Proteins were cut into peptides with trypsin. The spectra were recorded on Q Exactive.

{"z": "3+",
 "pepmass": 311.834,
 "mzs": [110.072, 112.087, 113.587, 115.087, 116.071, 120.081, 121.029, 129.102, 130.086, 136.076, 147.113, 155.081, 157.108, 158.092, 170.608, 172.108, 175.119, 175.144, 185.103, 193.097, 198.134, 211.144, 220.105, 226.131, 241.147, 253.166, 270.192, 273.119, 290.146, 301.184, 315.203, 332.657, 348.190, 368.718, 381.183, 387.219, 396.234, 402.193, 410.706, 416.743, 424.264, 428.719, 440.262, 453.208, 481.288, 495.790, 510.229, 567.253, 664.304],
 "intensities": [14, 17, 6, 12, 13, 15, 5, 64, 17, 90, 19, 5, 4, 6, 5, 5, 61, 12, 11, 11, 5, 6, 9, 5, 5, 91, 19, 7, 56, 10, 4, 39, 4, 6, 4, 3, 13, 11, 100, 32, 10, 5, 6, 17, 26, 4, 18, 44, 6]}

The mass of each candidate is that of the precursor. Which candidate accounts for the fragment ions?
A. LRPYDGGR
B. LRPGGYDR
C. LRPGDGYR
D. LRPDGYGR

B: LRPGGYDR. For the b and y ions, the match counts are 6 for A, 12 for B, 8 for C and 6 for D.

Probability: 99%
Labelled peaks: 175.119 (y1), 290.146 (y2), 453.208 (y3), 510.229 (y4), 567.253 (y5), 664.304 (y6), 332.657 (y6++), 410.706 (y7++), 270.192 (b2), 424.264 (b4), 481.288 (b5), 241.147 (b5++), 157.108 (y1-H2O), 158.092 (y1-NH3), 273.119 (y2-NH3), 402.193 (y7-NH3++), 253.166 (b2-NH3), 155.081 (int PG), 112.087 (imm. R-NH3), 136.076 (imm. Y)